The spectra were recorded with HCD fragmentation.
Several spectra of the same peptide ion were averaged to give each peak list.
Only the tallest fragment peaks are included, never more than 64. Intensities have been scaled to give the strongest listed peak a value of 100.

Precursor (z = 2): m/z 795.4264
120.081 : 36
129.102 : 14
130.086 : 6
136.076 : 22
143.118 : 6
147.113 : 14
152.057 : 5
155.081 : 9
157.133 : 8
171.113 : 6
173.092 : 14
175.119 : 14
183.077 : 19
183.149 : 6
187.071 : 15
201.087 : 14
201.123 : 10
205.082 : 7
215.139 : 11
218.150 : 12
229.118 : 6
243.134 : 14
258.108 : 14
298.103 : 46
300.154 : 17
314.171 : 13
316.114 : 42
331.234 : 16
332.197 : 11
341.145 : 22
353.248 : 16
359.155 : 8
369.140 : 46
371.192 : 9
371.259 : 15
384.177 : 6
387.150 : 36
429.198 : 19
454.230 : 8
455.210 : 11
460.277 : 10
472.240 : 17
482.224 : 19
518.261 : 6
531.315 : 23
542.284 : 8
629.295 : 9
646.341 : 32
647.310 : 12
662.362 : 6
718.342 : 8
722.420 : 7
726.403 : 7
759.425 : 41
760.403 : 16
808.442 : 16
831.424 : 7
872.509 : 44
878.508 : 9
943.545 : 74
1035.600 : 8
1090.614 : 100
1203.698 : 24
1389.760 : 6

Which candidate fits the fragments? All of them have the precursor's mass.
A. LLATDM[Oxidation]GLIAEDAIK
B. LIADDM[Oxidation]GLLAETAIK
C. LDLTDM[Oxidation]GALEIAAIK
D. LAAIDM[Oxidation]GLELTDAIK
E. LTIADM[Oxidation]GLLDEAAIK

LTIADM[Oxidation]GLLDEAAIK, listed as E. b and y ions that find a matching peak: 7 for A, 2 for B, 3 for C, 2 for D and 9 for E.

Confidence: high, 98%
Peak identities:
872.51  y8+
759.43  y7+
646.34  y6+
531.32  y5+
331.23  y3+
147.11  y1+
129.10  y1-H2O+
215.14  b2+
718.34  b7+
831.42  b8+
130.09  y1-NH3+